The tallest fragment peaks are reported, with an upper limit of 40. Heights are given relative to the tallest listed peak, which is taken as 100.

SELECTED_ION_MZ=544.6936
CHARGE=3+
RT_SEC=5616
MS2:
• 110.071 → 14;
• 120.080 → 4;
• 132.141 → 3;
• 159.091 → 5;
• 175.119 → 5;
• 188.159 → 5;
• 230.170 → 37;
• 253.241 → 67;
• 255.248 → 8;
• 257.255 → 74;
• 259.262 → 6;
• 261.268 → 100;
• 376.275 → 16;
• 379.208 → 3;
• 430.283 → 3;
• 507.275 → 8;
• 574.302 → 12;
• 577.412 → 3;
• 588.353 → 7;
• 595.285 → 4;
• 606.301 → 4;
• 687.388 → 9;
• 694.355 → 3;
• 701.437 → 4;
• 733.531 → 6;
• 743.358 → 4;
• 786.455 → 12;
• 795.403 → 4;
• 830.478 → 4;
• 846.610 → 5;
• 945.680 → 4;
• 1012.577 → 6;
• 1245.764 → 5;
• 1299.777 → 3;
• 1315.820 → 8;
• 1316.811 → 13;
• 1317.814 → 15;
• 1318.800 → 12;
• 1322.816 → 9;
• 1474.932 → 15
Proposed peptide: (tmt)-GASEIVLK(tmt)K(tmt)
Estimated confidence: 90%
Mods: a TMT 6/10/11-plex tag on the N-terminus, a TMT 6/10/11-plex tag on K8 and a TMT 6/10/11-plex tag on K9
Formula: C66[13C]12H137N14[15N]3O19
Monoisotopic mass: 1631.0590 Da
Explained intensity: 19%
Bonds covered: 5 of 8
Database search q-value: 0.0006
Protein match: Calcium-transporting ATPase (MGAL_10B079547, A0A8B6CYD5)
Stretches of unproven order: G1-E4
Identified fragments:
| m/z | ion |
|---|---|
| 376.275 | y1 |
| 733.531 | y2 |
| 846.610 | y3 |
| 945.680 | y4 |
| 574.302 | b4 |
| 687.388 | b5 |
| 786.455 | b6 |
| 230.170 | tag ion |

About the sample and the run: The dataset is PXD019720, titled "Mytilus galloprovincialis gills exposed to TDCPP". The analysed material came from Mytilus galloprovincialis. Recorded for this sample: run type: fraction series; material: gills; mixed conditions: control, solvent control (acetone) and TDCPP 10 µg/L at 7 and 28 days; extract: high pH reversed-phase peptide fraction; fraction: fraction 6. For digestion, trypsin was used. Data were collected on LTQ Orbitrap Elite.